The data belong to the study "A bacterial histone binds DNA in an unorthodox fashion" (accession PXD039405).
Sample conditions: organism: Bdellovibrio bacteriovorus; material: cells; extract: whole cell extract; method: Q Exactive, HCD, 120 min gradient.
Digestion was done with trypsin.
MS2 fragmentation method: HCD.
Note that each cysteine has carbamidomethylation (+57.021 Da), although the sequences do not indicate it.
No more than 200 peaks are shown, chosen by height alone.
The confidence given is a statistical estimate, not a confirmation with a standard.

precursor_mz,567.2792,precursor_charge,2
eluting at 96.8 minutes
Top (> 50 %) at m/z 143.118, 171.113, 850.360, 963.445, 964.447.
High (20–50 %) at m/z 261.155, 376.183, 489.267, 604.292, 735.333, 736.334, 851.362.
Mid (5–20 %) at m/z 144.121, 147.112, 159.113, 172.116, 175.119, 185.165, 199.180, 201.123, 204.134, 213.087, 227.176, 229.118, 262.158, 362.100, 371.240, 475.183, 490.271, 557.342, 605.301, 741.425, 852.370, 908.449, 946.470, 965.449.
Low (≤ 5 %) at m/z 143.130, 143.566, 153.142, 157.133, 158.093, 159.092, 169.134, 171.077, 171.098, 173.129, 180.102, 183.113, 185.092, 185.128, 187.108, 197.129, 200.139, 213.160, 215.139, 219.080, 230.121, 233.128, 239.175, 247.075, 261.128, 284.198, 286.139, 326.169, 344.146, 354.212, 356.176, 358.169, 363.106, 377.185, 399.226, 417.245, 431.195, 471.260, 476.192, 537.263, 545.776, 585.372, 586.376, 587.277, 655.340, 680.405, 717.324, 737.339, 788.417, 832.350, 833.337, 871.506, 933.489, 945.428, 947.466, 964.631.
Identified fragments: y1+ +K 147.112, y2+ +G 204.134, y3+ +G 261.155, y4+ +D 376.183, y5+ +L 489.267, y6+ +D 604.292, y7+ +M 735.333, y8+ +D 850.360, y9+ +L 963.445, b2+ +AV 171.113, b3+ +L 284.198, b4+ +D 399.226, y2-NH3+ 187.108, y4-H2O+ 358.169, y5-H2O+ 471.260, y7-H2O+ 717.324, y8-H2O+ 832.350, y8-NH3+ 833.337, y9-H2O+ 945.428, a2+ 143.118, int(VL-CO) 185.165, int(LD-CO) 201.123, int(VL) 213.160, int(DM-CO) 219.080, int(LD) 229.118, int(DM) 247.075, int(LDG) 286.139, int(DLD) 344.146, int(DMD) 362.100, int(LDMD) 475.183, a2+ 13C 144.121, b2+ 13C 172.116, int(LD) 13C 230.121, y3+ 13C 262.158, int(DMD) 13C 363.106, y4+ 13C 377.185, y5+ 13C 490.271, y6+ 13C 605.301, y7+ 13C 736.334, y7+ 13C2 737.339, y8+ 13C 851.362, y8+ 13C2 852.370, y9+ 13C 964.447, y9+ 13C2 965.449
Peptide candidates:
1) AVLDMDLDGGK [confident]
Formula: C47H80N12O18S | Monoisotopic mass: 1132.5434 Da | Mass error: +0.4 ppm | Backbone bonds with an ion: 9 of 10 | Order not fixed by the main ion series: A1-V2